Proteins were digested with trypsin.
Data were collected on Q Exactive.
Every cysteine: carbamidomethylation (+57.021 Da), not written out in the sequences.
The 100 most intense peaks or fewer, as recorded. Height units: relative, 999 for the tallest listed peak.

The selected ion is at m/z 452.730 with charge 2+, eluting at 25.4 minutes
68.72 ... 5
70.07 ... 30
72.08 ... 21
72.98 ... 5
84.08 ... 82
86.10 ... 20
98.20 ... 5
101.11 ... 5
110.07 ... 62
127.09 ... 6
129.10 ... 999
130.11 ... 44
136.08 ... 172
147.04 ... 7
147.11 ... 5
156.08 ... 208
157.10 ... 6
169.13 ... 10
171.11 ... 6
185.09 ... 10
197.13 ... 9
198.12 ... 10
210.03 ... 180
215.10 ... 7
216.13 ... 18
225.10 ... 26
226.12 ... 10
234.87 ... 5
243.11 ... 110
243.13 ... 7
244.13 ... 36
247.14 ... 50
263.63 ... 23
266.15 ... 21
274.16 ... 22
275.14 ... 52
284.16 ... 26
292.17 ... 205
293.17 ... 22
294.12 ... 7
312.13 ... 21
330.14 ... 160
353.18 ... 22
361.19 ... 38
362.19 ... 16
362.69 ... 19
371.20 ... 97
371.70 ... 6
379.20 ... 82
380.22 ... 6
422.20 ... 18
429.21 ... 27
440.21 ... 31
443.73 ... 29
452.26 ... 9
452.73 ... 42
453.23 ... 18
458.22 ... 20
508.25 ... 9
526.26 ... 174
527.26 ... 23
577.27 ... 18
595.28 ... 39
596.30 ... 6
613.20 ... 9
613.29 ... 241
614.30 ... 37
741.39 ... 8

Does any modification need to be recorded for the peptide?
No modification to report.

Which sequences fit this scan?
{"YKSPVSSH": "firm"}

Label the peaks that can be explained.
imm(P): 70.07
imm(V): 72.08
imm(K-NH3): 84.08
imm(K): 101.11
imm(H): 110.07
imm(Y): 136.08
y1: 156.08
int. SP-CO: 157.10
int. PV-CO: 169.13
int. SP: 185.09
int. PV: 197.13
int. KS-H2O: 198.12
int. KS: 216.13
y2-H2O: 225.10
y2: 243.11
y5++: 263.63
int. SPV-H2O: 266.15
b2-H2O: 274.16
b2-NH3: 275.14
int. SPV: 284.16
b2: 292.17
b2 13C: 293.17
y3-H2O: 312.13
y3: 330.14
b3-H2O: 361.19
y7-H2O++: 362.19
y7-NH3++: 362.69
y7++: 371.20
y7++ 13C: 371.70
b3: 379.20
y4: 429.21
precursor-H2O++: 443.73
precursor++: 452.73
precursor++ 13C: 453.23
y5-H2O: 508.25
y5: 526.26
y5 13C: 527.26
y6-H2O: 595.28
y6: 613.29
y6 13C: 614.30
y7: 741.39

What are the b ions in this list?
b2 and b3.

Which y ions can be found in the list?
y1, y2, y3, y4, y5, y6 and y7.

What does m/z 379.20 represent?
The peak at m/z 379.20 is the ion b3, which here means the first 3 residues (YKS), charge 1+.

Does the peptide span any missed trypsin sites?
Cleavage did not occur after K2; the total is 1.